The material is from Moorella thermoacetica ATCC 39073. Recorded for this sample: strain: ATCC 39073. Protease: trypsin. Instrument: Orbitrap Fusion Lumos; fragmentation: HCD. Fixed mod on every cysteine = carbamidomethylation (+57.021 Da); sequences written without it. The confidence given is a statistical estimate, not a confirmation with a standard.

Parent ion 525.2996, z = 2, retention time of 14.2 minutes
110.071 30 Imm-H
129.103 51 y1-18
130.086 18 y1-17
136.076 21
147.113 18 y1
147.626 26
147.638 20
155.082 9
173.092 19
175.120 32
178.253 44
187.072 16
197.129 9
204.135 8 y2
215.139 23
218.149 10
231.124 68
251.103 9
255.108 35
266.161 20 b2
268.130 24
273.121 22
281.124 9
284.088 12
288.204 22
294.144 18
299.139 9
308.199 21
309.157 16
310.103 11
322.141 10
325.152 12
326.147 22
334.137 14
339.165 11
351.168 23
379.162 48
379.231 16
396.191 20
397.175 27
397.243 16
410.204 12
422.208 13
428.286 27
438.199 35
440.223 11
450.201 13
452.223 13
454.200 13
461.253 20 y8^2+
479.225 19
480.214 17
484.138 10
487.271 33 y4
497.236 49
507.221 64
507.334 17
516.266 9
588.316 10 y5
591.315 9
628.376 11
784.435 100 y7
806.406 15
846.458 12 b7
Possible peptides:
  KHPVTPWGK [99%]
Mods: none
Calculated monoisotopic mass: 1048.5818 Da
Matched intensity: 23%
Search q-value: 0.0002
Taxon: Moorella thermoacetica
Measured neutral mass: 1048.585 Da